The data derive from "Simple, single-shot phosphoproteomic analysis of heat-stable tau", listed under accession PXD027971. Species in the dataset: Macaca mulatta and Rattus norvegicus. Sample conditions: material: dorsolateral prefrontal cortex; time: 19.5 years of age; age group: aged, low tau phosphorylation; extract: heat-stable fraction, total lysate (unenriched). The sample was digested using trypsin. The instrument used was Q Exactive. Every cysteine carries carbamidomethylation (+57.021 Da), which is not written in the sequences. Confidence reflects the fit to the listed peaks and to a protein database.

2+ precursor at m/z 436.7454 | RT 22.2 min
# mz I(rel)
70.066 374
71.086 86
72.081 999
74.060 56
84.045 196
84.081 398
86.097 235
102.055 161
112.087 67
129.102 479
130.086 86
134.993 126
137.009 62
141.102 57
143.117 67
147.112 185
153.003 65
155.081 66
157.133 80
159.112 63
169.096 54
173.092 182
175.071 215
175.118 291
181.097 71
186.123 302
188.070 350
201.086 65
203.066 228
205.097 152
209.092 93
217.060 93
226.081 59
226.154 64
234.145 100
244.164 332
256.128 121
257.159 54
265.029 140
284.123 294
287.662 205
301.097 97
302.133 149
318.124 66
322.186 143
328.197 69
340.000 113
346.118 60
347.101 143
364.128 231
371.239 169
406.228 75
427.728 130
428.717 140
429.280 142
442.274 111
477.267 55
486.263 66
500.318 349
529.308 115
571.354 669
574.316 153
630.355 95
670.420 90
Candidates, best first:
1. DSVAAGKPK | very strong
Mods: none
Elemental formula: C37H65N11O13
Error: -0.1 ppm
Share of listed intensity explained: 48%
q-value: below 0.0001
Source protein: Microtubule-associated protein 1B (MAP1B, I2CTK8)
Protein positions: 769-777
Organism: Macaca mulatta
Measured neutral mass: 871.476 Da
Ions assigned:
ion	m/z
y1	147.112
y2	244.164
y4	429.280
y5	500.318
y6	571.354
y7	670.420
b2	203.066
b3	302.133
y1-H2O	129.102
y1-NH3	130.086
y2-H2O	226.154
b3-H2O	284.123
a2	175.071
internal-AGK	257.159
internal-AAGK	328.197
immonium P	70.066
immonium V	72.081
immonium K-NH3	84.081